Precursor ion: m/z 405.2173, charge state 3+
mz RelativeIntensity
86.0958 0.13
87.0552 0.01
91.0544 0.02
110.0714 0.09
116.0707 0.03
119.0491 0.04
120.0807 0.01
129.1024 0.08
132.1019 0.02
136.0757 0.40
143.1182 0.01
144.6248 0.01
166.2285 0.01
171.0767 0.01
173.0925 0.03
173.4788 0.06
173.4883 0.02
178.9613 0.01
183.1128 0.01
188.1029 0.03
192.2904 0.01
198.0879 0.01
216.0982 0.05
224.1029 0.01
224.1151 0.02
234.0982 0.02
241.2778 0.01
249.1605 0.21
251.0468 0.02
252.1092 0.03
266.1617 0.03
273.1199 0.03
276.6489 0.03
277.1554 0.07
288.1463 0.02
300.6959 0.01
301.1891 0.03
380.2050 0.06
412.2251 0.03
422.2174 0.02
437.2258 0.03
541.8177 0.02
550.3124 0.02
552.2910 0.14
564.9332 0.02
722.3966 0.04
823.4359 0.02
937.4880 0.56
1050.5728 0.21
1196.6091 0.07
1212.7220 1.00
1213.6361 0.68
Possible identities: {"YLNTGIGGHKGP": "confident, 99%"}
Modifications: none
Chemical formula: C54H84N16O16
Theoretical neutral mass: 1212.6251 Da
Bonds covered: 8 of 11
Protein match: Transcriptional repressor p66-beta (GATAD2B, Q8WXI9)
Position in protein: 555-566
Observed mass: 1212.630 Da
Residues the ladder does not order: G5-I6, G7-H9
Matched peaks: 1213.6361 (prec), 937.4880 (y10), 136.0757 (imm(Y)), 1050.5728 (y11), 249.1605 (a2), 552.2910 (y6), 86.0958 (imm(L/I)), 110.0714 (imm(H)), 277.1554 (b2), 380.2050 (int. GGHK), 216.0982 (int. NT), 722.3966 (y8), 276.6489 (y6(2+)), 412.2251 (y9(2+)), 252.1092 (int. GGH), 273.1199 (int. NTG), 116.0707 (y1), 266.1617 (int. HK), 188.1029 (int. NT-CO), 173.0925 (y2), 301.1891 (y3), 198.0879 (int. NT-H2O), 87.0552 (imm(N))

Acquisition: Derived from Homo sapiens. Recorded for this sample: run type: fraction series; strain: SK-N-MC expressing HLA-A*02:01; material: cells; health: Ewing sarcoma; treatment: untreated; extract: HLA class I peptides (bb7.2 immunoprecipitation); fraction: 4. These are peptides measured without any protease digest. Instrument = Orbitrap Fusion.